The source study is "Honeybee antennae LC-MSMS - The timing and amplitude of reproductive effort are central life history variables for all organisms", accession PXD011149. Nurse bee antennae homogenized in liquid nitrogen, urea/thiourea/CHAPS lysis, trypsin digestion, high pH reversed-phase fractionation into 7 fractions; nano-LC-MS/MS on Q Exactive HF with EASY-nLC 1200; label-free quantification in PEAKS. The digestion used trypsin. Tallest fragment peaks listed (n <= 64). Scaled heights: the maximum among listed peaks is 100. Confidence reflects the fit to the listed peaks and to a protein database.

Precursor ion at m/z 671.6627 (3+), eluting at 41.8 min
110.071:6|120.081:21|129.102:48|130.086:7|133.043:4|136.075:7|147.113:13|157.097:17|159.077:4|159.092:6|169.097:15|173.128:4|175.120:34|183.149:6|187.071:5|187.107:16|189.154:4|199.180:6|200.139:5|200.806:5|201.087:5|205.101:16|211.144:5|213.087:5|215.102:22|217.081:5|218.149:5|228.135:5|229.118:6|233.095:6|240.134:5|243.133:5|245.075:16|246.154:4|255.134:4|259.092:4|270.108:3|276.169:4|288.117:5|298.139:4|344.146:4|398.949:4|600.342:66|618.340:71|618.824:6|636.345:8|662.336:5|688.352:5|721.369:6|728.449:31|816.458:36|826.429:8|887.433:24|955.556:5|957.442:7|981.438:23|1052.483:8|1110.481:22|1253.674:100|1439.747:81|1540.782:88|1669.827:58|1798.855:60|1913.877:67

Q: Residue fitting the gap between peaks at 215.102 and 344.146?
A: The difference is 129.044, which corresponds to glutamate (E), residue mass 129.043.

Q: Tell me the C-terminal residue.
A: Arginine, R.

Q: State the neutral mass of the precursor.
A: In daltons, 2011.966, from (m/z − 1.00728) × 3.

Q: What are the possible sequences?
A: VDEETGEPLRGPDGLC(cam)IR
Chance of being right: 0.99
Alternatives: none close

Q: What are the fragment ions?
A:
imm C(cam)	133.04
internal TG	159.08
y1	175.12
internal PL-CO	183.15
internal GE	187.07
a2	187.11
internal PL	211.14
internal PD	213.09
b2	215.10
internal DE-CO	217.08
internal DE	245.08
internal EE	259.09
internal GPD	270.11
internal ETG	288.12
b3	344.15
y5	618.34
y11-NH3^2	618.82
internal PLRGPD	636.35
y15-H2O^2	826.43
y8	887.43
y17^2	957.44
y11	1253.67
y13	1439.75
y14	1540.78
y15	1669.83
y16	1798.86
y17	1913.88

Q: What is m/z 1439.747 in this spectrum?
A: Peak m/z 1439.747 -> y13: the last 13 residues (GEPLRGPDGLCIR), charge 1+.

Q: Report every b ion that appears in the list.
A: b2 and b3.

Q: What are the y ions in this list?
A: y1, y5, y8, y11, y13, y14, y15, y16 and y17.

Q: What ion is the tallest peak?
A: The peak at m/z 1253.674 is the ion y11, which here means the last 11 residues (PLRGPDGLCIR), charge 1+.